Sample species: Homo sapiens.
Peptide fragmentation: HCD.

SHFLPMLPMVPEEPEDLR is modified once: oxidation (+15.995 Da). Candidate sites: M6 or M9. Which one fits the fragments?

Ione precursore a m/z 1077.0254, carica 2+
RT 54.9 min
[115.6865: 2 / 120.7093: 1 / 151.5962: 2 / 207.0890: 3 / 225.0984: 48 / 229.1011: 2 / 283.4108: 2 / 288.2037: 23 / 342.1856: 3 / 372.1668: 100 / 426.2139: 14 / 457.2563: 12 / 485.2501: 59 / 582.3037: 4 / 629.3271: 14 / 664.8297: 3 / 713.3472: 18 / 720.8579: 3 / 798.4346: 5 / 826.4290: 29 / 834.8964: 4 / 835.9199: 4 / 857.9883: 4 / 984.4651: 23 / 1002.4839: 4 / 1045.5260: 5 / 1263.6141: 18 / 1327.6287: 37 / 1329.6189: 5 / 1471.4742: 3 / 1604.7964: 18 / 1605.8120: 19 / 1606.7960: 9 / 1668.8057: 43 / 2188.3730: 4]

On the basis of b6 at 713.3472, b7 at 826.4290 and y11 at 1327.6287, the site that fits is M9, not M6. The modification is placed on M9, which gives SHFLPMLPM[Oxidation]VPEEPEDLR.

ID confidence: 99%
Peak assignments: b2-H2O (207.0890); b2 (225.0984); int. PM (229.1011); y2 (288.2037); int. LPM (342.1856); b3 (372.1668); a4 (457.2563); b4 (485.2501); b5 (582.3037); y5 (629.3271); b6 (713.3472); y12²⁺ (720.8579); a7 (798.4346); b7 (826.4290); y14²⁺ (834.8964); y8 (984.4651); y11 (1327.6287); y14-CH4SO (1604.7964); y14-CH4SO iso1 (1605.8120); y14 (1668.8057)